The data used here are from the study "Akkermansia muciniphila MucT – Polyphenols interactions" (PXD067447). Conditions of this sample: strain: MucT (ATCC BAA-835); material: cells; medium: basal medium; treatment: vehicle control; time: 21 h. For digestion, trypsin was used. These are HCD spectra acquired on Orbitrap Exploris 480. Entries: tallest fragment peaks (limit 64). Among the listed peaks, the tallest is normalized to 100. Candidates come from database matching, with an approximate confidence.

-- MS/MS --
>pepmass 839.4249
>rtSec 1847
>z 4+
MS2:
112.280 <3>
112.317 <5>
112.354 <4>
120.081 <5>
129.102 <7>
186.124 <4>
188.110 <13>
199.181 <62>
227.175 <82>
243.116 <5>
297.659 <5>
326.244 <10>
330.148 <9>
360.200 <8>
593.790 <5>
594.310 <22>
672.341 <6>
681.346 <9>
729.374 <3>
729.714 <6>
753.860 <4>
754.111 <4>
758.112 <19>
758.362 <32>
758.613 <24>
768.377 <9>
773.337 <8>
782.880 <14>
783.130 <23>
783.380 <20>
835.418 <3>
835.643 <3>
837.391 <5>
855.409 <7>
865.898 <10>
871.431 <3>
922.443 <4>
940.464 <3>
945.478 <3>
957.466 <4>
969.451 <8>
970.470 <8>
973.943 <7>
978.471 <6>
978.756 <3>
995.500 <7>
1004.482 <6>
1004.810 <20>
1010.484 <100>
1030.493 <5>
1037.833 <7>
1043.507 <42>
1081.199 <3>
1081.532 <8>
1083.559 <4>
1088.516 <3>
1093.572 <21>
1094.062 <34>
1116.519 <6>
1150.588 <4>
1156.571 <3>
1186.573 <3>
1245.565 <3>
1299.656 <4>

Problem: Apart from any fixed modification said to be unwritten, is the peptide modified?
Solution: None to report.

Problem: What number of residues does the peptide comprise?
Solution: Length: 32 residues.

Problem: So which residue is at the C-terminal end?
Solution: Arginine, R.

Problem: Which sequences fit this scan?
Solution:
1. LIVPLNMRDGSVICIGKGNEEFNSSSPHGAGR - 99%

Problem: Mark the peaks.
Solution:
| m/z | ion |
|---|---|
| 120.081 | imm(F) |
| 186.124 | internal-GK |
| 199.181 | a2 |
| 227.175 | b2 |
| 297.659 | y6²⁺ |
| 326.244 | b3 |
| 360.200 | y4 |
| 594.310 | y6 |
| 681.346 | y7 |
| 758.112 | y29⁴⁺ |
| 758.362 | y29⁴⁺ iso1 |
| 758.613 | y29⁴⁺ iso2 |
| 768.377 | y8 |
| 773.337 | y15²⁺ |
| 782.880 | y30⁴⁺ |
| 783.130 | y30⁴⁺ iso1 |
| 783.380 | y30⁴⁺ iso2 |
| 837.391 | y16²⁺ |
| 855.409 | y9 |
| 865.898 | y17²⁺ |
| 922.443 | y18²⁺ |
| 969.451 | y10 |
| 973.943 | y19²⁺ |
| 1010.484 | y29³⁺ |
| 1030.493 | y20²⁺ |
| 1043.507 | y30³⁺ |
| 1081.199 | y31³⁺ |
| 1081.532 | y31³⁺ iso1 |
| 1116.519 | y11 |
| 1245.565 | y12 |